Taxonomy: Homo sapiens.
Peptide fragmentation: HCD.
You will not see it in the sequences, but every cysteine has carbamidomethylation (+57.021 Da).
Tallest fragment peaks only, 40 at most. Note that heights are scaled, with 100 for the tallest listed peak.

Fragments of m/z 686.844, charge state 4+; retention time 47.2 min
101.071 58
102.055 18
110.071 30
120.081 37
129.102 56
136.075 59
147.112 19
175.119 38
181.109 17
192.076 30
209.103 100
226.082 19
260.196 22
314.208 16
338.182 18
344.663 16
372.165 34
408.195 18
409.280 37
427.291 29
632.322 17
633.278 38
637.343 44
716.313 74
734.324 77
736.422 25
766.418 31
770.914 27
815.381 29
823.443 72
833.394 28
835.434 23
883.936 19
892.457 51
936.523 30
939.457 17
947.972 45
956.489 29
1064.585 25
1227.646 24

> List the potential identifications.
AHYGGFTVQNEANKYQISVNKYRG, 0.99

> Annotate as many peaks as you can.
101.071 imm. Q, 102.055 imm. E, 110.071 imm. H, 120.081 imm. F, 136.075 imm. Y, 181.109 a2, 209.103 b2, 372.165 b3, 408.195 b8-H2O++, 633.278 b6, 637.343 y5, 716.313 b7-H2O, 734.324 b7, 770.914 y13++, 815.381 b8-H2O, 823.443 y7, 833.394 b8, 835.434 y14++, 883.936 y15-NH3++, 892.457 y15++, 936.523 y8, 947.972 y16-NH3++, 956.489 y16++, 1064.585 y9, 1227.646 y10

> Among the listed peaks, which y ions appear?
y5, y7, y8, y9, y10, y13, y14, y15 and y16.

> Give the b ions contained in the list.
b2, b3, b6, b7 and b8.

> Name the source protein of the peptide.
Fibrinogen beta chain (FGB, P02675), residues 354 to 377.

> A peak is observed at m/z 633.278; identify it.
The ion b6 gives the peak at m/z 633.278; it corresponds to the first 6 residues (AHYGGF), charge 1+.